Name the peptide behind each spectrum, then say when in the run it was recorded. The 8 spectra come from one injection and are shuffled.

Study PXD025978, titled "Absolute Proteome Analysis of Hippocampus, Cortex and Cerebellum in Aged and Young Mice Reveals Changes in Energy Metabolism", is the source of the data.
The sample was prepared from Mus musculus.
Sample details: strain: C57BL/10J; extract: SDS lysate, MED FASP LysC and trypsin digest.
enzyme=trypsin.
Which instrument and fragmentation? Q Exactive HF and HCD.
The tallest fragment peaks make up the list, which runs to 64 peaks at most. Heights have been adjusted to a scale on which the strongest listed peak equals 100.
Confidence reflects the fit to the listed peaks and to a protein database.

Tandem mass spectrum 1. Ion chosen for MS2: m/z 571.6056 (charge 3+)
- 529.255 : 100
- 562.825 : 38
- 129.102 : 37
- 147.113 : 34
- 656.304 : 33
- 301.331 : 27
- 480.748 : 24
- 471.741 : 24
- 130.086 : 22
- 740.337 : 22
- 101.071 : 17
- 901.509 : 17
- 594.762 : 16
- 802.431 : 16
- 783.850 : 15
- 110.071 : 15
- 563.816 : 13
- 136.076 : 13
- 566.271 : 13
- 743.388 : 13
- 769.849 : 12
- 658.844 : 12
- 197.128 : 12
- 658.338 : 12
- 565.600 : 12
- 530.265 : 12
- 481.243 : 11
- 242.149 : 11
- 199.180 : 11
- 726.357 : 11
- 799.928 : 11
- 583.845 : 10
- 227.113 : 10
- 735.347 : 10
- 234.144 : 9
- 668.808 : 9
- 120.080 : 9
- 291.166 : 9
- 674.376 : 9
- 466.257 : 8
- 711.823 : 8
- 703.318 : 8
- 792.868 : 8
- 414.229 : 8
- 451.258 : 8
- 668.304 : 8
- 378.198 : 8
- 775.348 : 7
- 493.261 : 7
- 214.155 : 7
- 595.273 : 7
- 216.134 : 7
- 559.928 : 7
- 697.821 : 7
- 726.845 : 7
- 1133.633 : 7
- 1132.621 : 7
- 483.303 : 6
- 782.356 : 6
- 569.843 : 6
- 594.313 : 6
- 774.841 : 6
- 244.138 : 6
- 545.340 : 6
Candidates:
1) SRGVEAARDN[+0.9840]MFSGSK, firm, 99%
Interpreted peaks:
m/z 120.080: F immonium
m/z 129.102: y1-H2O
m/z 130.086: y1-NH3
m/z 147.113: y1
m/z 216.134: y2-H2O
m/z 227.113: b2-NH3
m/z 234.144: y2
m/z 244.138: b2
m/z 291.166: y3
m/z 378.198: y4
m/z 414.229: b8²⁺
m/z 471.741: b9²⁺
m/z 529.255: b10²⁺
m/z 565.600: prec-H2O³⁺
m/z 656.304: y6
m/z 668.304: b12²⁺
m/z 668.808: b12²⁺ iso1
m/z 697.821: y13-H2O²⁺
m/z 703.318: b13-NH3²⁺
m/z 711.823: b13²⁺
m/z 735.347: y14²⁺
m/z 740.337: b14²⁺
m/z 774.841: b15-H2O²⁺
m/z 775.348: b15-NH3²⁺
m/z 783.850: b15²⁺
Retention time: 30.7 min

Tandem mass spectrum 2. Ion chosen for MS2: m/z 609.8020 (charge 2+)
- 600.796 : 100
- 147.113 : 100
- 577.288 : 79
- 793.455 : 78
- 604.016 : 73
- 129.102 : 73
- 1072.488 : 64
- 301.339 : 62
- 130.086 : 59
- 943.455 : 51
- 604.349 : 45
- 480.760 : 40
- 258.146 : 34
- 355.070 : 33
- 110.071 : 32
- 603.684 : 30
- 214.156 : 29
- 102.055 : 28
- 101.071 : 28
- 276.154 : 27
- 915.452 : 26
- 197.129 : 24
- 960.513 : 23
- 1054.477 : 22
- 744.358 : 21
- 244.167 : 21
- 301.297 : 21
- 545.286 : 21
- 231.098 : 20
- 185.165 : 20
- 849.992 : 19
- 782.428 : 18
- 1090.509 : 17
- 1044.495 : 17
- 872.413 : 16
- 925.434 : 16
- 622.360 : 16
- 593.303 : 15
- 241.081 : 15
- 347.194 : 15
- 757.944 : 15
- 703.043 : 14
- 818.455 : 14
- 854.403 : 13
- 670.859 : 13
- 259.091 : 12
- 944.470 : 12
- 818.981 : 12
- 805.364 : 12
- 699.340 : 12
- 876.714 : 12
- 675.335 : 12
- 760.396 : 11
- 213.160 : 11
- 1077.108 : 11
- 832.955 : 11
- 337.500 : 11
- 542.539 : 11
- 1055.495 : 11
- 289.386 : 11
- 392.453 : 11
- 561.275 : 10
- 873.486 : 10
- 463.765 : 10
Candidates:
1) EESLREQAEK, firm, 99%
Interpreted peaks:
m/z 101.071: Q immonium
m/z 102.055: a1
m/z 129.102: y1-H2O
m/z 130.086: y1-NH3
m/z 147.113: y1
m/z 231.098: a2
m/z 241.081: b2-H2O
m/z 258.146: y2-H2O
m/z 259.091: b2
m/z 276.154: y2
m/z 347.194: y3
m/z 480.760: y8²⁺
m/z 545.286: y9²⁺
m/z 600.796: prec-H2O²⁺
m/z 744.358: b6
m/z 760.396: y6
m/z 854.403: b7-H2O
m/z 872.413: b7
m/z 873.486: y7
m/z 915.452: a8
m/z 925.434: b8-H2O
m/z 943.455: b8
m/z 960.513: y8
m/z 1044.495: a9
m/z 1054.477: b9-H2O
m/z 1072.488: b9
Retention time: 25.2 min

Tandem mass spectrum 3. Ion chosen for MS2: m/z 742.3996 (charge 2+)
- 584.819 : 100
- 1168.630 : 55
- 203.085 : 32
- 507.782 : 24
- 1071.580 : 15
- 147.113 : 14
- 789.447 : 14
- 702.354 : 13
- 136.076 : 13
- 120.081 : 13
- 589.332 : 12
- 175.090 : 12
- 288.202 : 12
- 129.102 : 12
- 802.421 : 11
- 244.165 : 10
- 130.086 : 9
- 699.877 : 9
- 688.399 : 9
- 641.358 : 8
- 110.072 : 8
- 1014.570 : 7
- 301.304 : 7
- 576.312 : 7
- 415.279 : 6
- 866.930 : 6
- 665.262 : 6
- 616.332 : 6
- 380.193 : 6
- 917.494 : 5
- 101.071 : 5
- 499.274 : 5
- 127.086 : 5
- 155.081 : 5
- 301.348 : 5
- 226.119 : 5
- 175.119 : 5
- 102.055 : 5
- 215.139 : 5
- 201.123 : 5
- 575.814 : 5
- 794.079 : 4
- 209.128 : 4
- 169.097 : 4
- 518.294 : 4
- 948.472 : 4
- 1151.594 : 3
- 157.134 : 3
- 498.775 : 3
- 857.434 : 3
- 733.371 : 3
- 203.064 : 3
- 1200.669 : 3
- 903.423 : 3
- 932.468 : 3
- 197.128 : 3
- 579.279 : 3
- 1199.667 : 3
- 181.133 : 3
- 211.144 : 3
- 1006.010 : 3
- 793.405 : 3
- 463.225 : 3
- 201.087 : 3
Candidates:
1) AMIPGPQTVATEIR, firm, 99%
Interpreted peaks:
m/z 101.071: Q immonium
m/z 102.055: E immonium
m/z 127.086: int PG-CO
m/z 155.081: int PG
m/z 175.090: a2
m/z 175.119: y1
m/z 201.123: int TV
m/z 203.085: b2
m/z 211.144: int IP
m/z 226.119: int PQ
m/z 288.202: y2
m/z 380.193: int PGPQ
m/z 498.775: y9-H2O²⁺
m/z 499.274: y9-NH3²⁺
m/z 507.782: y9²⁺
m/z 518.294: y4
m/z 575.814: y11-H2O²⁺
m/z 576.312: y11-NH3²⁺
m/z 584.819: y11²⁺
m/z 589.332: y5
m/z 641.358: y12²⁺
m/z 688.399: y6
m/z 789.447: y7
m/z 1071.580: y10
m/z 1168.630: y11
Retention time: 79.5 min

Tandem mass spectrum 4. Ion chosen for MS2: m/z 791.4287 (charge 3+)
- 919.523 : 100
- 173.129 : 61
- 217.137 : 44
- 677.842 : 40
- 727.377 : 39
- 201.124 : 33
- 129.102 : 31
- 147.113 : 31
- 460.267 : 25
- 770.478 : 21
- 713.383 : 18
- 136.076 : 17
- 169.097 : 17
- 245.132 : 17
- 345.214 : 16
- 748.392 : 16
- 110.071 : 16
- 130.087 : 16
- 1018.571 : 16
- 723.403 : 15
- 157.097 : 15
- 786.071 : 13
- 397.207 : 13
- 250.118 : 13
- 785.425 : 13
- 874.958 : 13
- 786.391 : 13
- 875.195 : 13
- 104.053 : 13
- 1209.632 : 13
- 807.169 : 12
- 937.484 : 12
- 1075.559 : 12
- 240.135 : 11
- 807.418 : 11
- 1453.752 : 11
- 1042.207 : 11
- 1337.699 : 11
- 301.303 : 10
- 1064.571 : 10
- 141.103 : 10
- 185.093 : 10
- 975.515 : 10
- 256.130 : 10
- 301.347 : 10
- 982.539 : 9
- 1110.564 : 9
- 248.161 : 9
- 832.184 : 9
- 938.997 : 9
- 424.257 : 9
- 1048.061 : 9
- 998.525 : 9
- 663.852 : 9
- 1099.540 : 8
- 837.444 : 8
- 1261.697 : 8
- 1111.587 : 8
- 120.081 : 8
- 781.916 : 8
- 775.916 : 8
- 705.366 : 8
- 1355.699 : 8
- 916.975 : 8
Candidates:
1) MLAGRLKPDEGGEVPVLNVSYK, firm, 99%
Interpreted peaks:
m/z 104.053: M immonium
m/z 129.102: y1-H2O
m/z 130.087: y1-NH3
m/z 136.076: Y immonium
m/z 147.113: y1
m/z 217.137: a2
m/z 245.132: b2
m/z 397.207: y3
m/z 424.257: int PVLN
m/z 460.267: y8²⁺
m/z 677.842: b13²⁺
m/z 723.403: y6
m/z 727.377: b14²⁺
m/z 770.478: b7
m/z 785.425: prec-H2O³⁺
m/z 919.523: y8
m/z 938.997: b18²⁺
m/z 982.539: b9
m/z 1064.571: y20²⁺
m/z 1111.587: b10
m/z 1453.752: b14
Retention time: 74.4 min

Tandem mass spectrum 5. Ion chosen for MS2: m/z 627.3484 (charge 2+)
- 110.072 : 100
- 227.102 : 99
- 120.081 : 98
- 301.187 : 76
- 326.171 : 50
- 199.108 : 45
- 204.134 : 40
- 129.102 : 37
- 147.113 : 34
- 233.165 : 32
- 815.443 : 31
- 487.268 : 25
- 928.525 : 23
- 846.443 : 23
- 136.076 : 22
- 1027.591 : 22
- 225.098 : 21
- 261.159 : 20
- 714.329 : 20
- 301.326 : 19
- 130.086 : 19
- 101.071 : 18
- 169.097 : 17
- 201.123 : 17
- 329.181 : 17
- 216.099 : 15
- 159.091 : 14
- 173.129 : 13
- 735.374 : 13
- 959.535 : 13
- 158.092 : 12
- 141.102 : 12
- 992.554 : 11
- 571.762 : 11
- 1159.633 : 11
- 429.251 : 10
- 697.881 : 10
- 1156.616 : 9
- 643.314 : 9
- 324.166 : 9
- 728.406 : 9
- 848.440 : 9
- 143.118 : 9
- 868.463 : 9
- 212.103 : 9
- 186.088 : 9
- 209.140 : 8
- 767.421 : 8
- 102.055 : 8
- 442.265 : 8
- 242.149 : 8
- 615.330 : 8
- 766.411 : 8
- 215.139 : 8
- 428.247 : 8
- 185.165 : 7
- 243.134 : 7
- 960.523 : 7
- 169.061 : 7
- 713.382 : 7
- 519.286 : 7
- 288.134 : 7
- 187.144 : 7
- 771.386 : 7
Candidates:
1) PEVLSIQWPGK, firm, 99%
Interpreted peaks:
m/z 101.071: Q immonium
m/z 102.055: E immonium
m/z 129.102: y1-H2O
m/z 130.086: y1-NH3
m/z 147.113: y1
m/z 159.091: W immonium
m/z 199.108: a2
m/z 204.134: y2
m/z 227.102: b2
m/z 301.187: y3
m/z 326.171: b3
m/z 329.181: int SIQ
m/z 442.265: int LSIQ
m/z 487.268: y4
m/z 615.330: y5
m/z 728.406: y6
m/z 767.421: b7
m/z 815.443: y7
m/z 928.525: y8
m/z 1027.591: y9
Retention time: 87.9 min

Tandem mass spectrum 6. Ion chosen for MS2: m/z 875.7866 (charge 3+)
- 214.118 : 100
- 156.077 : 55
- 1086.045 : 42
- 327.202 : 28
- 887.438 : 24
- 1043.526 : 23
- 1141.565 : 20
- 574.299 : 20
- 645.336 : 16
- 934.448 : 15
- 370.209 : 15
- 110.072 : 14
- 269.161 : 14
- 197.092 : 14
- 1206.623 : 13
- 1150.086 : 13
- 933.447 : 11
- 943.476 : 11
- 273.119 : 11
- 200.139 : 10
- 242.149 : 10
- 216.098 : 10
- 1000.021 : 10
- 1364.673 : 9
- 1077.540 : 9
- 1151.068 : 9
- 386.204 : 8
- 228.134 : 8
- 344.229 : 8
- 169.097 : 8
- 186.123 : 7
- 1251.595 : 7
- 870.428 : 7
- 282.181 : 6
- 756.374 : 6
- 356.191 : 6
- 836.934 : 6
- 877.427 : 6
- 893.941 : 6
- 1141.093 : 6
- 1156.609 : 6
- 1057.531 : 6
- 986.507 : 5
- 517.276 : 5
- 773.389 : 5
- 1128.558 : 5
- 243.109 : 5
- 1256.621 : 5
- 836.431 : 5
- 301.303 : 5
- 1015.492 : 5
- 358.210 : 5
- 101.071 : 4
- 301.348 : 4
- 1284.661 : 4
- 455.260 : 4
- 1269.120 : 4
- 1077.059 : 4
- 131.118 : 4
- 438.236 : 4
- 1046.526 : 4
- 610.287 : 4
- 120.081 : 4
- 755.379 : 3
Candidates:
1) VNLQGDIVDRGSTNLGVNQAGFTLH, firm, 99%
Interpreted peaks:
m/z 101.071: Q immonium
m/z 110.072: H immonium
m/z 120.081: F immonium
m/z 156.077: y1
m/z 186.123: a2
m/z 197.092: b2-NH3
m/z 200.139: int NL-CO
m/z 214.118: b2
m/z 216.098: int TN
m/z 228.134: int NL
m/z 242.149: int LQ
m/z 243.109: int NQ
m/z 269.161: y2
m/z 327.202: b3
m/z 356.191: int NLQ
m/z 370.209: y3
m/z 386.204: int TNLG
m/z 438.236: b4-NH3
m/z 455.260: b4
m/z 517.276: y4
m/z 574.299: y5
m/z 610.287: b6-NH3
m/z 645.336: y6
m/z 755.379: y7-H2O
m/z 756.374: y7-NH3
m/z 773.389: y7
m/z 836.431: y16²⁺
m/z 836.934: y16²⁺ iso1
m/z 887.438: y8
m/z 893.941: y17²⁺
m/z 943.476: y18²⁺
m/z 986.507: y9
m/z 1000.021: y19²⁺
m/z 1043.526: y10
m/z 1046.526: b21-NH3²⁺
m/z 1057.531: y20²⁺
m/z 1077.540: y21-NH3²⁺
m/z 1086.045: y21²⁺
m/z 1141.565: y22-NH3²⁺
m/z 1156.609: y11
m/z 1206.623: y23²⁺
Retention time: 85.9 min

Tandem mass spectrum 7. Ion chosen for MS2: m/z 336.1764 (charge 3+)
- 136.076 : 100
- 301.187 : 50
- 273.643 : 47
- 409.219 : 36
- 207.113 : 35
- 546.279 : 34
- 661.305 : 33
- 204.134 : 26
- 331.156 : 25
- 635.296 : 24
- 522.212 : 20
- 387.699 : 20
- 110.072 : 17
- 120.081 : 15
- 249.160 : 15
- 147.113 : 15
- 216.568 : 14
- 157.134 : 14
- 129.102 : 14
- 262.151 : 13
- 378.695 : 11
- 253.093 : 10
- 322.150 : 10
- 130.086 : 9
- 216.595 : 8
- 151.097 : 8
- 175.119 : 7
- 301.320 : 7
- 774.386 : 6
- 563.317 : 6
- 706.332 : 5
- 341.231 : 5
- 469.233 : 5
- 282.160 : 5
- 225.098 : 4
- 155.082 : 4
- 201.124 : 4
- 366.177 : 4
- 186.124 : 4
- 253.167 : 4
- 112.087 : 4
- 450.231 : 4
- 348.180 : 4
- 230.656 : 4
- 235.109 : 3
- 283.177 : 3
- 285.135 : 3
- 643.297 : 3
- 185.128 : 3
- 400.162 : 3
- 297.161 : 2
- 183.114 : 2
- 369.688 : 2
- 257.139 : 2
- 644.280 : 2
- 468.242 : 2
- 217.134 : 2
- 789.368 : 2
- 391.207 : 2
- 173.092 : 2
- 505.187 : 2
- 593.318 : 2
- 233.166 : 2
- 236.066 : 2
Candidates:
1) ALRFCDPGK, firm, 99%
Interpreted peaks:
m/z 112.087: R-NH3 immonium
m/z 120.081: F immonium
m/z 129.102: y1-H2O
m/z 130.086: y1-NH3
m/z 147.113: y1
m/z 151.097: y3²⁺
m/z 157.134: a2
m/z 185.128: b2
m/z 186.124: y2-H2O
m/z 204.134: y2
m/z 283.177: y3-H2O
m/z 301.187: y3
m/z 341.231: b3
m/z 468.242: y8²⁺
m/z 522.212: int RFCD
m/z 706.332: b6
Retention time: 38.6 min

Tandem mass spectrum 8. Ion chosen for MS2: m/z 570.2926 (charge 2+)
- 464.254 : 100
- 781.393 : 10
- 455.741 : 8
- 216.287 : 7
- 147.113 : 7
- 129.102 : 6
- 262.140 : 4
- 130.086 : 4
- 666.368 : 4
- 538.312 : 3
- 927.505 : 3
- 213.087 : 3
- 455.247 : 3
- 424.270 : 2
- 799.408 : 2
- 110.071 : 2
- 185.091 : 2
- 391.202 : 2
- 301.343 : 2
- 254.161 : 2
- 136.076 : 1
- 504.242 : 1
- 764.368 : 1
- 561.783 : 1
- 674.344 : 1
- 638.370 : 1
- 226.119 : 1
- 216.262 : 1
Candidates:
1) PDPRAVNQDK, firm, 99%
Interpreted peaks:
m/z 129.102: y1-H2O
m/z 130.086: y1-NH3
m/z 147.113: y1
m/z 185.091: a2
m/z 213.087: b2
m/z 254.161: int PR
m/z 262.140: y2
m/z 455.247: y8-H2O²⁺
m/z 455.741: y8-NH3²⁺
m/z 464.254: y8²⁺
m/z 504.242: y4
m/z 538.312: int PRAVN
m/z 561.783: prec-NH3²⁺
m/z 666.368: int PRAVNQ
m/z 674.344: y6
m/z 927.505: y8
Retention time: 32.2 min